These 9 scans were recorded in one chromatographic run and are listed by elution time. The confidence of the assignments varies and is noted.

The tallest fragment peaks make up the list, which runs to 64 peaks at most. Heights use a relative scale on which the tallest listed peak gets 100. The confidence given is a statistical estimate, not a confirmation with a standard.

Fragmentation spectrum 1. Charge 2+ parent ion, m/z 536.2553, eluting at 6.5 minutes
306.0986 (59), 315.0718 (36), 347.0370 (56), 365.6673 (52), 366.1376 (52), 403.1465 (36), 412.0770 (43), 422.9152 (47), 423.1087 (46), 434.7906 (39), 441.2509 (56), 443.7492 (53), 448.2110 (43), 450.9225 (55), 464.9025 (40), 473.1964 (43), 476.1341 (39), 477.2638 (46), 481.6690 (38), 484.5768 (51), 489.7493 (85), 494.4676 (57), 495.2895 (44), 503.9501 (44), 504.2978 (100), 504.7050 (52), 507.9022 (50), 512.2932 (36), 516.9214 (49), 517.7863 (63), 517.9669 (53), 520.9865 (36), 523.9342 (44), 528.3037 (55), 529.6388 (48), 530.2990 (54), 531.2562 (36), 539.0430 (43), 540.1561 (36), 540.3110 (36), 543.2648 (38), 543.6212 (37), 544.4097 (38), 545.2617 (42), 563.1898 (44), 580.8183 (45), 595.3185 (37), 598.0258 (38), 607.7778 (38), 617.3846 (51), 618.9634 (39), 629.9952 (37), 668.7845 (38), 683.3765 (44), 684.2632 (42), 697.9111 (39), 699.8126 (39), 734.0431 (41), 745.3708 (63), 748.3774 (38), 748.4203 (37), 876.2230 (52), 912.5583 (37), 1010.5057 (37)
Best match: not identified

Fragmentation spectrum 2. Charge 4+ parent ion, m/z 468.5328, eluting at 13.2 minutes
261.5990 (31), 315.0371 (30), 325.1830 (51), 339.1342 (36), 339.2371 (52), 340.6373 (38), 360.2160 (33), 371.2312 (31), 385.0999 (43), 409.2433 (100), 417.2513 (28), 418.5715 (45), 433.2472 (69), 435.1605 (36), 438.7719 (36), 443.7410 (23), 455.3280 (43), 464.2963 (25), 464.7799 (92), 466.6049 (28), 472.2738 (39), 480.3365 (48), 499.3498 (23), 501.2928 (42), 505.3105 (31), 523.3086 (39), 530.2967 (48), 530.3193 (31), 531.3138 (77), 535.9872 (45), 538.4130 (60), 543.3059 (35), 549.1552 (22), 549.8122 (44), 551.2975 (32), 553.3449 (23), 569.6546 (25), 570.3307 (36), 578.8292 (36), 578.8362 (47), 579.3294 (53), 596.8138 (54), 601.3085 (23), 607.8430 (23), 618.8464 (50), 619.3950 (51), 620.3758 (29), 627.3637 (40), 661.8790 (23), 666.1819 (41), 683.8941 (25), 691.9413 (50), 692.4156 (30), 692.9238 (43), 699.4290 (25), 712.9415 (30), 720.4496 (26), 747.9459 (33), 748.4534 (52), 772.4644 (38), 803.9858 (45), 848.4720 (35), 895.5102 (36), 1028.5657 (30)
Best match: PNVRRLEYKPIKKVM (strong, 90%)
Peak annotations: internal-KPI (339.2371) | b6-NH3++ (360.2160) | b10+++ (418.5715) | b7++ (433.2472) | y4 (505.3105) | b9-NH3++ (570.3307) | b9++ (578.8362) | b10-NH3++ (618.8464) | b10++ (627.3637) | b11++ (683.8941) | b12++ (747.9459) | b12++ isotope (748.4534) | y12-NH3++ (772.4644) | b7-NH3 (848.4720) | b8 (1028.5657)

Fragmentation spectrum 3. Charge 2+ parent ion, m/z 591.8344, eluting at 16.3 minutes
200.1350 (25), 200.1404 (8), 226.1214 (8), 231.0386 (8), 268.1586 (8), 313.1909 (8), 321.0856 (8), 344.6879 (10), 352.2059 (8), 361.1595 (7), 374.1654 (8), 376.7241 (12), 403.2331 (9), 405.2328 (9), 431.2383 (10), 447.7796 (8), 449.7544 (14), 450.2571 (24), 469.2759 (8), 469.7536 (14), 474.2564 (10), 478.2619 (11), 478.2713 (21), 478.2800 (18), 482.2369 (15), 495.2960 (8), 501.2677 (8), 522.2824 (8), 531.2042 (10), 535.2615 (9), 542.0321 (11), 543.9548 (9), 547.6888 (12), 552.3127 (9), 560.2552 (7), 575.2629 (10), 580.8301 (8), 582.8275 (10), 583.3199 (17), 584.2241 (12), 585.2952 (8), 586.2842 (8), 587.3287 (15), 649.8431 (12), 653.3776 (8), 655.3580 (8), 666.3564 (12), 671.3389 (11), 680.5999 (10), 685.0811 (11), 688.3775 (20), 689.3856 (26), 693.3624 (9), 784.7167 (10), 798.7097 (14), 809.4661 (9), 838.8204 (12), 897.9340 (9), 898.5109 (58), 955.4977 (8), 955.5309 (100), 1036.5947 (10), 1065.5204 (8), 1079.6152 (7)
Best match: NLGPITRQGVQ (strong, 95%)
Peak annotations: a2 (200.1404) | y6++ (344.6879) | b7++ (376.7241) | y8++ (449.7544) | y9-NH3++ (469.7536) | b5-NH3 (478.2619) | y9++ (478.2713) | b5 (495.2960) | precursor-H2O++ (582.8275) | precursor-NH3++ (583.3199) | y5 (587.3287) | internal-PITRQG (653.3776) | y6-NH3 (671.3389) | y6 (688.3775) | y8 (898.5109) | y9 (955.5309) | b10 (1036.5947)

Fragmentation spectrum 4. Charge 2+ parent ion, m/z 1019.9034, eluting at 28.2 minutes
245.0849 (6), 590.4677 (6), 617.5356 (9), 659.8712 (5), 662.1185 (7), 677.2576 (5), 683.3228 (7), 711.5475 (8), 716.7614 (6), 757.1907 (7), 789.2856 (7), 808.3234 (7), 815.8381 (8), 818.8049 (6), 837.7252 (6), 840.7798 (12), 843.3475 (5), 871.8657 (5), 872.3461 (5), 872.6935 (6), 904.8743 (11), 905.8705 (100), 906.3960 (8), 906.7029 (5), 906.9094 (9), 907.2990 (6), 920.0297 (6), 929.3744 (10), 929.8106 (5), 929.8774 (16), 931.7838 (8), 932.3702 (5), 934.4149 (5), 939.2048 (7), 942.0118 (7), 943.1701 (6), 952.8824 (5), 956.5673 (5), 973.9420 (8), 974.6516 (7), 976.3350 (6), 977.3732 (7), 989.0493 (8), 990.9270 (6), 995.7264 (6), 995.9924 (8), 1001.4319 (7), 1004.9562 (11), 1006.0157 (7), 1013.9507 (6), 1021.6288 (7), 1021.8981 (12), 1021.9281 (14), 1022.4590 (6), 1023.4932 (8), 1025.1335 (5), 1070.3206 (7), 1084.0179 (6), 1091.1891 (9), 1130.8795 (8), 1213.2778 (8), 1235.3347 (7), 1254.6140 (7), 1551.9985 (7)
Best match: [Acetyl]-ADPRQEFDTMEDHAGDY (moderate, 75%)
Peak annotations: y6 (677.2576) | b14++ (843.3475) | b15++ (871.8657) | y15++ (905.8705) | b16++ (929.3744) | b16++ isotope (929.8774) | b8 (1001.4319)

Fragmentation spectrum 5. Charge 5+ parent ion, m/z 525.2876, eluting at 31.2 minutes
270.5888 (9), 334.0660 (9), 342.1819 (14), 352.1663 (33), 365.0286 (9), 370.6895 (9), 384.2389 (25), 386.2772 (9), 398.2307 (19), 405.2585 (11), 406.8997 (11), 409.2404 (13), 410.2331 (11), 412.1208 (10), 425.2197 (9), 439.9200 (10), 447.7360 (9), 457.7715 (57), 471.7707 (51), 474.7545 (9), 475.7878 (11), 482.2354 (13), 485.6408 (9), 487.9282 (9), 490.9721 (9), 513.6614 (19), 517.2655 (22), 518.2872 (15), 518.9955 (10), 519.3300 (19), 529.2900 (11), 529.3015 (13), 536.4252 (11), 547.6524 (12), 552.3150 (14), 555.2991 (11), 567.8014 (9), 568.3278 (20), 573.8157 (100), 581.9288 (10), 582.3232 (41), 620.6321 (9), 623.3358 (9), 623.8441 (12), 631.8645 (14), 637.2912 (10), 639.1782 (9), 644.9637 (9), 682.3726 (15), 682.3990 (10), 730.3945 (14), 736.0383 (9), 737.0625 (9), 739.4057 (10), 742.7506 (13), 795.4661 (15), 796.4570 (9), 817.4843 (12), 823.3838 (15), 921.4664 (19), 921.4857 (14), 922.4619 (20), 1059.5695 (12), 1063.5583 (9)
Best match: KVSVDMPRHIVVDPKHRYLFW (strong, 90%)
Peak annotations: y2 (352.1663) | b7-NH3++ (370.6895) | b9-NH3++ (517.2655) | b5 (529.3015) | y8++ (573.8157) | b10++ (582.3232) | b11-NH3++ (623.3358) | b11++ (631.8645) | y11++ (730.3945) | y17+++ (737.0625) | internal-PKHRYL (795.4661) | y6 (921.4664) | y6 isotope (922.4619)

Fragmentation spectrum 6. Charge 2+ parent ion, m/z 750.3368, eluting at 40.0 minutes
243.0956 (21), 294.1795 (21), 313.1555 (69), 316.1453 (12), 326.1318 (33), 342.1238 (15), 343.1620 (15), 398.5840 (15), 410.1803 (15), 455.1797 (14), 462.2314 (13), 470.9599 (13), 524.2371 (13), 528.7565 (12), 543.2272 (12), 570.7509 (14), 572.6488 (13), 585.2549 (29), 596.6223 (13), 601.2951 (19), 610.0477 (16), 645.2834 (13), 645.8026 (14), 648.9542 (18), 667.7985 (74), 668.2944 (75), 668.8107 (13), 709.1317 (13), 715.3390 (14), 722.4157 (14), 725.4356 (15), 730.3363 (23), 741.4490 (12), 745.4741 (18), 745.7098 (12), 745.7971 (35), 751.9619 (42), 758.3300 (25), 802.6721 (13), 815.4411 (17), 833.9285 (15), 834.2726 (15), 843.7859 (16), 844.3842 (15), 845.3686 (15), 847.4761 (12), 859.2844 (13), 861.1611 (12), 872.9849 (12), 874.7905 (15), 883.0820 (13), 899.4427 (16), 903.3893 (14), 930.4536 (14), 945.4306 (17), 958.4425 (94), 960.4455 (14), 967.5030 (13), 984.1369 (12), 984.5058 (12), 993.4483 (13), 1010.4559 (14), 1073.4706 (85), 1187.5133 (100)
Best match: [Acetyl]-AETEERSLDNFF (strong, 95%)
Peak annotations: b2 (243.0956) | y2 (313.1555) | a3 (316.1453) | b3-H2O (326.1318) | internal-LDN (343.1620) | b4-H2O (455.1797) | b10-H2O++ (585.2549) | b11++ (667.7985) | b11++ isotope (668.2944) | a6 (730.3363) | b6 (758.3300) | b7 (845.3686) | a8 (930.4536) | b8 (958.4425) | y8-NH3 (1010.4559) | b9 (1073.4706) | b10 (1187.5133)

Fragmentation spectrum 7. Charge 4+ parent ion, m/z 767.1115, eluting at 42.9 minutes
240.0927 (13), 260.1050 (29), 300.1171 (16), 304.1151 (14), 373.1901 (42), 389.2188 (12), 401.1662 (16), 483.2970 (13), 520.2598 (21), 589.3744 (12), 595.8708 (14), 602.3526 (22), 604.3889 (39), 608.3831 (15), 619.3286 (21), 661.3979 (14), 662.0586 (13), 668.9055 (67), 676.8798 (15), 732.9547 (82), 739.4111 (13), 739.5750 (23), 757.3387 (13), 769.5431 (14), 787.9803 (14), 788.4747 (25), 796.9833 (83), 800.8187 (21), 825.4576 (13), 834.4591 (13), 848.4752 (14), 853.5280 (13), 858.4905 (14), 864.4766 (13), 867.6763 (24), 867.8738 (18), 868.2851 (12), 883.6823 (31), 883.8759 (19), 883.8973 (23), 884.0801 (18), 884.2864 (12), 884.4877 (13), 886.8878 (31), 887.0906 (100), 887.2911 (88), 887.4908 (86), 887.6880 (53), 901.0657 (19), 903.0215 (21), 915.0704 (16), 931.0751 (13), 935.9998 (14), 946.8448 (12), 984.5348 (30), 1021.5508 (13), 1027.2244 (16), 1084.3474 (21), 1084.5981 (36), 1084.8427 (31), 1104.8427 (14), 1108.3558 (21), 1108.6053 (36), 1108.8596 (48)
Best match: unassigned

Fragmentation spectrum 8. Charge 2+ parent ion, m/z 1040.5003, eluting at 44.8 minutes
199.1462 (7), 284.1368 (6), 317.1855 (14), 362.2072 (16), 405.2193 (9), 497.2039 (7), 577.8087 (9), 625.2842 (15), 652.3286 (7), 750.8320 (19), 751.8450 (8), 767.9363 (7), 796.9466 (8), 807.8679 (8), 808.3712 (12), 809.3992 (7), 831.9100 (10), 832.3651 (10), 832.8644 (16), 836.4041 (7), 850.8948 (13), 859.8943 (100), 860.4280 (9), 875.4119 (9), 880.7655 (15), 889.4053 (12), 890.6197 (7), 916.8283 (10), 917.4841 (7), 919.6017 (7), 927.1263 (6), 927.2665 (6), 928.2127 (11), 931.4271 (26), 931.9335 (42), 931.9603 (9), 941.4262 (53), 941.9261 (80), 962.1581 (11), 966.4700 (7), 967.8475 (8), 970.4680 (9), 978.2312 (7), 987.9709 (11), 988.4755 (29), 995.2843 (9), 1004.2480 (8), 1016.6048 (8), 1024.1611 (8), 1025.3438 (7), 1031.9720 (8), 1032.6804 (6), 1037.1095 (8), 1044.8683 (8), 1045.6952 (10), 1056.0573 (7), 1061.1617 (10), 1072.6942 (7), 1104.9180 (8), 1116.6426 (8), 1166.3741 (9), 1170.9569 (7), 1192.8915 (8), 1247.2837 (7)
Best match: VVYPWTQRYFDSFGDLS (strong, 85%)
Peak annotations: b2 (199.1462) | b3 (362.2072) | internal-FDSF (497.2039) | y6 (625.2842) | b13-H2O++ (836.4041) | y14-H2O++ (850.8948) | y14++ (859.8943) | b15++ (931.4271) | b15++ isotope (931.9335) | y15++ (941.4262) | y15++ isotope (941.9261) | b16++ (987.9709) | precursor-NH3++ (1031.9720)

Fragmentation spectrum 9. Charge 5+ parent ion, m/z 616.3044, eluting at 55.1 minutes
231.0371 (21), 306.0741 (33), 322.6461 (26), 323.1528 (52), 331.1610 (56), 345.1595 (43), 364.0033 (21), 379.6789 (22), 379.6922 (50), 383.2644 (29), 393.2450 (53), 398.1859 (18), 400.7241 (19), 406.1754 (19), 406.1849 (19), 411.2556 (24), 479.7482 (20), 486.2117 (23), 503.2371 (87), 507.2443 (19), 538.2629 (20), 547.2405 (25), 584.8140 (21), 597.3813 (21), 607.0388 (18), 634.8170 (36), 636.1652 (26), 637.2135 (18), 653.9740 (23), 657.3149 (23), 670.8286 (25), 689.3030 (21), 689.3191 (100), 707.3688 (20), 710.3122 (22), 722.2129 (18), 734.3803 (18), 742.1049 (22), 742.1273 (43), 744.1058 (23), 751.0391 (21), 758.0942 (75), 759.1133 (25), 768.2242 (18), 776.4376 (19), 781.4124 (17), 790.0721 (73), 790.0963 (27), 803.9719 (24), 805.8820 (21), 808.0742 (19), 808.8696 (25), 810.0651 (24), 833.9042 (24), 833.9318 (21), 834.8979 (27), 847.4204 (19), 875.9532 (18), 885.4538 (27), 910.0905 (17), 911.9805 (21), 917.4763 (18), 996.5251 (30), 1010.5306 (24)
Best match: no confident match

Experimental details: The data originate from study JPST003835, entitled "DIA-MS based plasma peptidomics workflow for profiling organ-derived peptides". This sample is of Mus musculus origin. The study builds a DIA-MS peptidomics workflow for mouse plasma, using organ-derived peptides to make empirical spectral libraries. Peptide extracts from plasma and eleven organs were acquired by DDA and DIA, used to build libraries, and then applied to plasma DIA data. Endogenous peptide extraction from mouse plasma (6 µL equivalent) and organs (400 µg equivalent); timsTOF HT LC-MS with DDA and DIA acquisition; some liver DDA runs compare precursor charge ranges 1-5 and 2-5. Recorded for this sample: material: kidney; extract: endogenous peptide extract. The peptides were analyzed without enzymatic digestion. Run on timsTOF HT.